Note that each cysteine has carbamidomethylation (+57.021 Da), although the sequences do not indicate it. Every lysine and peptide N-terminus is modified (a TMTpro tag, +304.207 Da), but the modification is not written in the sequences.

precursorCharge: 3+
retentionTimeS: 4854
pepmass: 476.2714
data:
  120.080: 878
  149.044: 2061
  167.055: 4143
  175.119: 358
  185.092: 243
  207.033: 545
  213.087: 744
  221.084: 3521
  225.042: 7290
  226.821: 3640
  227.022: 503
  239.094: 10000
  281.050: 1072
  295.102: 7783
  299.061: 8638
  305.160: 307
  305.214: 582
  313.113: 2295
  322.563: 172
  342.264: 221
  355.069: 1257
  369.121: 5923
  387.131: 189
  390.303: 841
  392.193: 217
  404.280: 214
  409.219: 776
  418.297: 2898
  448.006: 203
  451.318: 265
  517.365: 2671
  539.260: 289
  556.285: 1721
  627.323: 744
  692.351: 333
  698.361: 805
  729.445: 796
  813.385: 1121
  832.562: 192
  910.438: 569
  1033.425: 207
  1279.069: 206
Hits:
  IVPDAAFSFR - 70%
  LVPDAAFSFR - 25%
Observed mass: 1425.792 Da
Peak annotations for the leading candidate: 120.08 [imm(F)], 175.12 [y1], 305.16 [y2-NH3], 305.21 [whole tag], 390.30 [a1], 392.19 [y3-NH3], 409.22 [y3], 418.30 [b1], 517.37 [b2], 539.26 [y4-NH3], 556.29 [y4], 627.32 [y5], 698.36 [y6], 729.45 [b4], 813.39 [y7], 910.44 [y8]

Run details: Proteins were subjected to digestion with trypsin. MS used: Orbitrap Fusion Lumos.